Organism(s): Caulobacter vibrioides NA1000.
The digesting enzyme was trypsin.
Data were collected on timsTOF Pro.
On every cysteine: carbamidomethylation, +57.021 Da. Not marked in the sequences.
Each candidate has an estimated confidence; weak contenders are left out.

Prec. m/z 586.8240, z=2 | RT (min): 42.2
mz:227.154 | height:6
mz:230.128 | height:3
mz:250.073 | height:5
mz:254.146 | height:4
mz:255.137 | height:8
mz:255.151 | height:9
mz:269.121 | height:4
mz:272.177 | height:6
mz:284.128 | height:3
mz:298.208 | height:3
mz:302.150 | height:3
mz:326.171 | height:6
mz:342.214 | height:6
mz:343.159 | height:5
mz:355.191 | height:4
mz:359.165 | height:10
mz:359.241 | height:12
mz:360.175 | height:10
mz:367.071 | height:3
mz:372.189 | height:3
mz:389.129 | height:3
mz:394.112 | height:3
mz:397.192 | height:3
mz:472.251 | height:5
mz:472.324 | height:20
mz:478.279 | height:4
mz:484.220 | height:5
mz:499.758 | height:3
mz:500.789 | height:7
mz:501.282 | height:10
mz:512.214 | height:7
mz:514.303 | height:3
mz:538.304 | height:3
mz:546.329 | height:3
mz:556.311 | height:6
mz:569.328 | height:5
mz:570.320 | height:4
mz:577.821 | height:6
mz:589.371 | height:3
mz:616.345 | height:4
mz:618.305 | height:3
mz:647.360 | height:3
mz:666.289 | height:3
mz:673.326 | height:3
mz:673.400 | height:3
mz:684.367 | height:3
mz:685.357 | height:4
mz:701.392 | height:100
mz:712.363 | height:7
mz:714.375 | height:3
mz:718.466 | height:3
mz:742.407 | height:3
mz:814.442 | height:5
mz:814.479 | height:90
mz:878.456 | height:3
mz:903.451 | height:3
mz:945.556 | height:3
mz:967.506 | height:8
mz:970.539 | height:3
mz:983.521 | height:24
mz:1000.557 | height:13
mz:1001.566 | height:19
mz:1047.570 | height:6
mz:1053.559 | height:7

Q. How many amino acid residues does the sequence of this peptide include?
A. Residues: 10.

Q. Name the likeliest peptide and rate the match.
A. TAWLNDLLAR - 99%

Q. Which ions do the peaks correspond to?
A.
  342.214 y_3-17
  343.159 int LND
  359.241 y_3
  472.251 b_4
  472.324 y_4
  500.789 y_8(2+)
  570.320 y_5-17
  577.821 parent-18(2+)
  684.367 y_6-17
  701.392 y_6
  814.479 y_7
  983.521 y_8-17
  1000.557 y_8

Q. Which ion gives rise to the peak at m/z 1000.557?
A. m/z 1000.557: y_8, the last 8 residues (WLNDLLAR), charge 1+.

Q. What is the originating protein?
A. Low-affinity zinc transport protein (CCNA_00323, A0A0H3C3B1), residues 287 to 296.

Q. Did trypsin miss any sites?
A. No missed cleavages.

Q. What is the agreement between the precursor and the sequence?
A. -1.3 ppm, based on a calculated m/z of 586.8248.